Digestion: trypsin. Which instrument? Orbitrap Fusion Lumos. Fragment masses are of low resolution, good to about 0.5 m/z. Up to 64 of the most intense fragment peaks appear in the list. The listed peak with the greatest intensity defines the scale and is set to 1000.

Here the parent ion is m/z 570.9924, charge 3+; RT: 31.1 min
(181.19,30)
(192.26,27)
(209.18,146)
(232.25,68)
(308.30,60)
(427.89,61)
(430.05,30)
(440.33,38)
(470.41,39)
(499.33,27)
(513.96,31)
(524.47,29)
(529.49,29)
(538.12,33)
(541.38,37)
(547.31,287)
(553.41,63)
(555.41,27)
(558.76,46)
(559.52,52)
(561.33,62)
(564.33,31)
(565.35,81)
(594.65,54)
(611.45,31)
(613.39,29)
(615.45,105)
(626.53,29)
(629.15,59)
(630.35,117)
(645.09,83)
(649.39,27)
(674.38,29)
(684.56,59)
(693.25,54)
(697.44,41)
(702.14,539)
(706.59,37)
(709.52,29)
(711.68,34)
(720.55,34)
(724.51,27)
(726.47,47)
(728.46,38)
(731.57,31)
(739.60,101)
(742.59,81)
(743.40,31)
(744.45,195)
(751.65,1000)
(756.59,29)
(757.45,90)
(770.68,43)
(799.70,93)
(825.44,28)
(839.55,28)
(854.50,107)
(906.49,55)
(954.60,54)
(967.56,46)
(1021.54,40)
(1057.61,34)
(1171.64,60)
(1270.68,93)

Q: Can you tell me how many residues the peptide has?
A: Number of residues: 17.

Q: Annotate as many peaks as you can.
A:
* 615.45 = y7
* 308.30 = y7++
* 744.45 = y8 +E
* 954.60 = y10 +PI
* 706.59 = y14++
* 799.70 = y16++ +GE
* 757.45 = b7
* 854.50 = b8 +P
* 427.89 = b8++
* 967.56 = b9 +I
* 541.38 = y6-NH3
* 726.47 = y8-H2O
* 839.55 = y9-H2O
* 565.35 = prec-H2O+++

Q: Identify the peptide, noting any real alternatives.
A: LGETKLDPIEGGVAIAK
Certainty: 0.99

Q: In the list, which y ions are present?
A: y7, y8, y10, y14 and y16.

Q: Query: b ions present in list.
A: b7, b8 and b9.

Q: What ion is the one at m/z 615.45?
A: m/z 615.45 is due to y7, that is, the last 7 residues (GGVAIAK), charge 1+.

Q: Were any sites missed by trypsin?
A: Missed sites: 1, after K5.